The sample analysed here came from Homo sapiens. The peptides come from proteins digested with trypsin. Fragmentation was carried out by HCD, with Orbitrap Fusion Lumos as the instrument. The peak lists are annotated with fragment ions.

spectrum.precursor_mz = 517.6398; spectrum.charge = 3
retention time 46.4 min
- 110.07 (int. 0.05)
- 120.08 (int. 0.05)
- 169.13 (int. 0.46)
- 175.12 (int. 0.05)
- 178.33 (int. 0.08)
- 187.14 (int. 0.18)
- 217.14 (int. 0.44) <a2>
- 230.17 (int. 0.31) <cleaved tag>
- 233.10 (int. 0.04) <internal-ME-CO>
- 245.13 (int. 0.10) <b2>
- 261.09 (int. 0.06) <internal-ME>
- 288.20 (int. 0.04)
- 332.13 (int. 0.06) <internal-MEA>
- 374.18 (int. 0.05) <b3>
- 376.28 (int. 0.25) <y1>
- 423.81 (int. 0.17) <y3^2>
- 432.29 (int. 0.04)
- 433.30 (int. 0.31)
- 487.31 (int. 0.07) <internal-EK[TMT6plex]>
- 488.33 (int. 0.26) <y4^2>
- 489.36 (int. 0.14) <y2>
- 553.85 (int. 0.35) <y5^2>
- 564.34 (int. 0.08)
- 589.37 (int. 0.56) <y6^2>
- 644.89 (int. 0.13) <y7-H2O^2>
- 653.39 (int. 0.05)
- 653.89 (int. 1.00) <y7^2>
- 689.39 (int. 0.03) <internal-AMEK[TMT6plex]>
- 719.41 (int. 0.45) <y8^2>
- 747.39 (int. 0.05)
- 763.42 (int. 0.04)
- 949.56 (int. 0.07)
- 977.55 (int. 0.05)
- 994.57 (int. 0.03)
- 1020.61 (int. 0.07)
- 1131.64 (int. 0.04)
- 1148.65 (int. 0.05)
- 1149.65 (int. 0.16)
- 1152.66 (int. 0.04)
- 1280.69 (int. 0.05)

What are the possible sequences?
1. IMEAMEK[TMT6plex]LK[TMT6plex]	99%

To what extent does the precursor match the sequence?
Calculated m/z 517.6399 implies an error of -0.1 ppm.

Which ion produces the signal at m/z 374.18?
m/z 374.18, ion b3, the first 3 residues (IME), charge 1+.

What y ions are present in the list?
y1, y2, y3, y4, y5, y6, y7 and y8.

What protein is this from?
Peptidyl-prolyl cis-trans isomerase NIMA-interacting 4 (PIN4, Q9Y237), residues 51 to 59.